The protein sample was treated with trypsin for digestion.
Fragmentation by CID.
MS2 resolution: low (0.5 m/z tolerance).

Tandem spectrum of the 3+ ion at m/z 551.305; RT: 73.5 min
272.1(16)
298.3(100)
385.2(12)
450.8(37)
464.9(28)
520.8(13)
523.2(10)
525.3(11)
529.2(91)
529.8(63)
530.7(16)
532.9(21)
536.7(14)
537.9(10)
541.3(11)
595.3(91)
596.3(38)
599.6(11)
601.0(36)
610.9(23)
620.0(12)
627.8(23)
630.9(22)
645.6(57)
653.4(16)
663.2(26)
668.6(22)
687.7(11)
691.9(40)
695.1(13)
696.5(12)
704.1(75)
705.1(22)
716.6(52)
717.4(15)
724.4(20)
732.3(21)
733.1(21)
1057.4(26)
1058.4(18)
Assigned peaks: 272.1 -> y2 | 298.3 -> y5^2 | 385.2 -> y3 | 464.9 -> b8^2 | 529.2 -> b9^2 | 595.3 -> y5 | 596.3 -> y5 13C | 668.6 -> y11^2 | 695.1 -> y12-H2O^2 | 704.1 -> y12^2 | 724.4 -> y6 | 1057.4 -> b9 | 1058.4 -> b9 13C
Plausible peptides:
- [+57.0215]-GMAFLHTLEPLIPR (45%)
- GM[+57.0215]AFLHTLEPLIPR (15%)
Too few site-determining ions to place the modification firmly.